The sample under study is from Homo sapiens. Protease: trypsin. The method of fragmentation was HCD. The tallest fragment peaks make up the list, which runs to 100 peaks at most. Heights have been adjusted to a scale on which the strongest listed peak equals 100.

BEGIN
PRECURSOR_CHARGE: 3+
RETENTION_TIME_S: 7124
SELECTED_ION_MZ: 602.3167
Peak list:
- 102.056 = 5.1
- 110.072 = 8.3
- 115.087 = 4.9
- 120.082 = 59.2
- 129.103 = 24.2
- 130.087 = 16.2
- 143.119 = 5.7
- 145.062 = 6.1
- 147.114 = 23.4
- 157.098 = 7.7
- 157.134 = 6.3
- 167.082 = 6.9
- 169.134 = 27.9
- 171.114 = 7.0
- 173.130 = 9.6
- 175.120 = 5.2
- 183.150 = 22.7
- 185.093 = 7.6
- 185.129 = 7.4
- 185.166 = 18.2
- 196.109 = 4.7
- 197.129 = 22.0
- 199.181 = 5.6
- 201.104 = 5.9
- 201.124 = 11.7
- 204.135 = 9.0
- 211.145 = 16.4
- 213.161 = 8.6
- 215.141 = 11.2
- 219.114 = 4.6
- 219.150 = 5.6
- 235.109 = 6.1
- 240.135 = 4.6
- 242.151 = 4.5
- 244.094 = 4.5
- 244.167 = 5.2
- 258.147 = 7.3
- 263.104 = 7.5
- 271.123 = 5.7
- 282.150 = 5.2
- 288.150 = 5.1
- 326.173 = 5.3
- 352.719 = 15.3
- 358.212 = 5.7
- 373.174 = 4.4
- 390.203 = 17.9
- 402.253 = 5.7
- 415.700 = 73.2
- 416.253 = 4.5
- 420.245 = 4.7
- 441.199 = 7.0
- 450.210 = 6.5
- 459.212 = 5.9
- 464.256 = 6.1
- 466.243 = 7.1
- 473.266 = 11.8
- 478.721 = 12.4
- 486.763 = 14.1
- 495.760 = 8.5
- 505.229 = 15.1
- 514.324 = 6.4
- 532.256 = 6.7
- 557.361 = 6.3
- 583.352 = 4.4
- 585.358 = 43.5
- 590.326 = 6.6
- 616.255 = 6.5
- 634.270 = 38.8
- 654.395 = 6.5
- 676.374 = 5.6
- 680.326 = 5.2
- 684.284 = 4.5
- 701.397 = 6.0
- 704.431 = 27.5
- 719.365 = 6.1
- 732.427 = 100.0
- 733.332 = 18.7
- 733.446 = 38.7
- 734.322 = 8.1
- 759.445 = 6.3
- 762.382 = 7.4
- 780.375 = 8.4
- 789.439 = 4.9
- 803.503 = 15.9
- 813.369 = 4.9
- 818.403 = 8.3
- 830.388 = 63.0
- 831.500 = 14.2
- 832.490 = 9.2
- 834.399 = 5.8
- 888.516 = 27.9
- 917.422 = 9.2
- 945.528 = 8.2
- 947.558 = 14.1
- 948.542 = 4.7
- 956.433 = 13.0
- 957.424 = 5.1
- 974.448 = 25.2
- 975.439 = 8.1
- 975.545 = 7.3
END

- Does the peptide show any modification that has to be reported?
  No modifications to list.

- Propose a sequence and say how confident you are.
  MRIIAFVGSPVEDNEK
P(correct): 99%

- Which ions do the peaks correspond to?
  y(1) (147.114) | y(3) (390.203) | y(4) (505.229) | y(5) (634.270) | y(6) (733.332) | y(7) (830.388) | y(7)²⁺ (415.700) | y(8) (917.422) | y(8)²⁺ (459.212) | y(9) (974.448) | b(2) (288.150) | b(3)²⁺ (201.124) | b(4) (514.324) | b(5) (585.358) | b(6) (732.427) | b(7) (831.500) | b(7)²⁺ (416.253) | b(8) (888.516) | b(9) (975.545) | y(1)-H2O (129.103) | y(1)-NH3 (130.087) | y(2)-H2O (258.147) | y(3)-NH3 (373.174) | y(5)-H2O (616.255) | y(7)-NH3 (813.369) | y(8)-H2O²⁺ (450.210) | y(9)-H2O (956.433) | y(9)-NH3 (957.424) | y(9)-H2O²⁺ (478.721) | b(2)-NH3 (271.123) | a(5) (557.361) | a(6) (704.431) | a(7) (803.503) | a(9) (947.558) | internal GS (145.062) | internal VG (157.098) | internal IA-CO (157.134) | internal SP-H2O (167.082) | internal PV-CO (169.134) | internal SP (185.093) | internal IA (185.129) | internal PV (197.129) | internal AF (219.114) | internal NE (244.094) | internal PVE (326.173) | internal PVED (441.199) | internal PVEDNE (684.284) | immonium E (102.056) | immonium F (120.082)